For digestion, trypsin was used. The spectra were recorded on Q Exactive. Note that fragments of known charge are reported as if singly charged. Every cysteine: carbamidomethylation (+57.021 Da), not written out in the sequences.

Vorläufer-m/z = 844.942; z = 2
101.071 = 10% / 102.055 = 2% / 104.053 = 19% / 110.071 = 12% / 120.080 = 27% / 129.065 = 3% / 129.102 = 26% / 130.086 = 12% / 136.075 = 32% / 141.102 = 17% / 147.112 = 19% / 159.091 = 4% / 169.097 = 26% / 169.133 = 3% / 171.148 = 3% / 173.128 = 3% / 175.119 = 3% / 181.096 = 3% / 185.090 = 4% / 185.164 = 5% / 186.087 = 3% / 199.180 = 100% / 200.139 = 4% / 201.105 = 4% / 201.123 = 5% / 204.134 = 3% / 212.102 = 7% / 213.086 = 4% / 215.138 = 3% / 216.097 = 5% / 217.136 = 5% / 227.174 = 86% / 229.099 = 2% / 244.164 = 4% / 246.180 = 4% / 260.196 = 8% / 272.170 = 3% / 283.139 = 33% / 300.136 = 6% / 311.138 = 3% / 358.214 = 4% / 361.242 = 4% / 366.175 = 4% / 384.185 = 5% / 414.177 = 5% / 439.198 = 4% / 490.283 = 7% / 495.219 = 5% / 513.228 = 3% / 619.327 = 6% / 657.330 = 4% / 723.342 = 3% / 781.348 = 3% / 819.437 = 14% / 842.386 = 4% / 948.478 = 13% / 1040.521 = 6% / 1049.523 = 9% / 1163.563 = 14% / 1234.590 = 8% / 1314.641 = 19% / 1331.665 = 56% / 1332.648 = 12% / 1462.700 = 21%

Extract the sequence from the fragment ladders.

Precursor record: m/z 844.942 | charge 2+ | neutral mass 1687.869 Da.

y series, C-terminal end first, starting from the mass of water plus a proton (19.018):
y1 147.112: +128.094 = K
y2 260.196: +113.084 = L/I
y3 361.242: +101.046 = T
y4 490.283: +129.041 = E
y5 619.327: +129.044 = E
y7 819.437: +200.110 = tentatively L/I + S, or T + V, order unknown
y8 948.478: +129.041 = E
y9 1049.523: +101.045 = T
y10 1163.563: +114.040 = N
y11 1234.590: +71.027 = A
y13 1462.700: +228.110 = tentatively D + L/I, or E + V, or M + P, order unknown
Beyond the last y ion, up to the whole peptide (MH+): 226.18 = tentatively L/I + L/I

For the b series, read from the N-terminus and start from a proton (1.007):
b2 227.174: +226.167 = tentatively L/I + L/I
b3 358.214: +131.040 = M

b 358.214 plus y 1234.590 differs from the neutral mass plus two protons by 97.08 = P

Sequence with mass gaps: [226.167]MPANTE[200.110]EETLK. L stands for leucine or isoleucine, which have the same mass.

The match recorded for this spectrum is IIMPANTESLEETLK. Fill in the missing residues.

Gap 226.167 -> II (226.168)
Gap 200.110 -> SL (200.116)
The peptide's calculated mass is 1687.870 Da.

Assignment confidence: 99%
Peak assignments: imm(E) (102.055) | imm(M) (104.053) | y1-H2O (129.102) | y1-NH3 (130.086) | internal-PA-CO (141.102) | y1 (147.112) | internal-PA (169.097) | internal-SL-CO (173.128) | internal-AN (186.087) | a2 (199.180) | internal-MP-CO (201.105) | internal-SL (201.123) | internal-TL (215.138) | internal-NT (216.097) | b2 (227.174) | internal-MP (229.099) | y2 (260.196) | internal-PAN (283.139) | internal-MPA (300.136) | b3 (358.214) | y3 (361.242) | internal-PANT (384.185) | internal-MPAN (414.177) | y4 (490.283) | internal-PANTE (513.228) | y5 (619.327) | y12-H2O(2+) (657.330) | y13-NH3(2+) (723.342) | y7 (819.437) | y8 (948.478) | y9 (1049.523) | y10 (1163.563) | y11 (1234.590) | y12-NH3 (1314.641) | y12 (1331.665) | y13 (1462.700)